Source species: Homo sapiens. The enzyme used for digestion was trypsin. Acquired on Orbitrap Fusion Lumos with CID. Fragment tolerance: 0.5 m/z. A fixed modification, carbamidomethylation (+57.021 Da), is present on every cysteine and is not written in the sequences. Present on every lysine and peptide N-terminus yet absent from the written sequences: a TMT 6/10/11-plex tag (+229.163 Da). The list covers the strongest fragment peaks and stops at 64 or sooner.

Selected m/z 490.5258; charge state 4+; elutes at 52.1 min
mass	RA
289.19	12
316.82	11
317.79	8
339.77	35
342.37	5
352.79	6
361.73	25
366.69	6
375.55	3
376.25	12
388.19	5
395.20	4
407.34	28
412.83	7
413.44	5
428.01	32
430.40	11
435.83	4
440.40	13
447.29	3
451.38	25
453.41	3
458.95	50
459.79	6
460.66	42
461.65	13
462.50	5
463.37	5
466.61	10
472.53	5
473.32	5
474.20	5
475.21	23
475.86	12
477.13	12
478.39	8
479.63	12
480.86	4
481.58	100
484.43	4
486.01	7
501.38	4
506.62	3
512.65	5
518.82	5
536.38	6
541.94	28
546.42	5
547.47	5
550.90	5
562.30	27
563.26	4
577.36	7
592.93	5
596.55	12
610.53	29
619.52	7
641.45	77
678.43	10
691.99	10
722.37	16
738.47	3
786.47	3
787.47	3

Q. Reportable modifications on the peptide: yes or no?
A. No reportable modification.

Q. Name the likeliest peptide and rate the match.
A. PLHTPIIVHCSSGVGR
Assignment confidence: confident, 99%

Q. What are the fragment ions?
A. y12++ = 641.45, b4++ = 339.77, y12+++ = 428.01, b9-H2O++ = 610.53, b8-H2O++ = 541.94, y6 = 562.30, y7++ = 361.73, y5 = 475.21, y7 = 722.37, b2 = 440.40, b3++ = 289.19, y9++ = 479.63, y8++ = 430.40, b4 = 678.43, y13++ = 691.99, b3 = 577.36, y10++ = 536.38, b8++ = 550.90, y11++ = 592.93, y6 isotope = 563.26, b12++ = 786.47

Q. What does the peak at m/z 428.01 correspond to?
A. m/z 428.01 is assigned as y12+++, that is, the last 12 residues (PIIVHCSSGVGR), charge 3+.

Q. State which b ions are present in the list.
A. b2, b3, b4, b8 and b12.

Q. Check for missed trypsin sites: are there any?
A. Zero.

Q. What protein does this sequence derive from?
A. Tyrosine-protein phosphatase non-receptor type 23 (PTPN23, Q9H3S7), residues 1383 to 1398.